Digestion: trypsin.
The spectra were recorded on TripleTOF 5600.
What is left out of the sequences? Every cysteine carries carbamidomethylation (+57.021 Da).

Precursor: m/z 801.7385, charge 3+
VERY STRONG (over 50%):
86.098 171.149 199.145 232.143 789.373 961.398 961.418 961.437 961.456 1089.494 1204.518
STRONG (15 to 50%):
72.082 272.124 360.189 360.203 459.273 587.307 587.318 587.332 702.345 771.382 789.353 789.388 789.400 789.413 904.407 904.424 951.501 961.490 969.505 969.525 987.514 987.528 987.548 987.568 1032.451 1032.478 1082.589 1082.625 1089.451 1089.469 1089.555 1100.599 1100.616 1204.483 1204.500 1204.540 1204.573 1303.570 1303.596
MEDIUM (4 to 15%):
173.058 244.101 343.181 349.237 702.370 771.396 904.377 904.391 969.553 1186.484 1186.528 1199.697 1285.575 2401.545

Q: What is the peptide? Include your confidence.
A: {"VVITKDETTIVDGAGDSDQVQGR": "99%"}

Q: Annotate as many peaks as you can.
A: 72.082 Imm-V | 86.098 Imm-L/I | 171.149 a2 | 173.058 int DG | 199.145 b2 | 232.143 y2 | 272.124 int VDG | 360.203 y3 | 459.273 y4 | 587.332 y5 | 702.345 y6 | 771.382 y7-H2O | 789.388 y7 | 904.407 y8 | 961.437 y9 | 969.525 b9-H2O | 987.528 b9 | 1032.478 y10 | 1082.625 b10-H2O | 1089.494 y11 | 1100.616 b10 | 1186.528 y12-H2O | 1199.697 b11 | 1204.518 y12 | 1285.575 y13-H2O | 1303.596 y13

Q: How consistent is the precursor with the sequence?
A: theoretical_mz=801.7381; error=+0.5 ppm.

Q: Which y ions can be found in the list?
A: y2, y3, y4, y5, y6, y7, y8, y9, y10, y11, y12 and y13.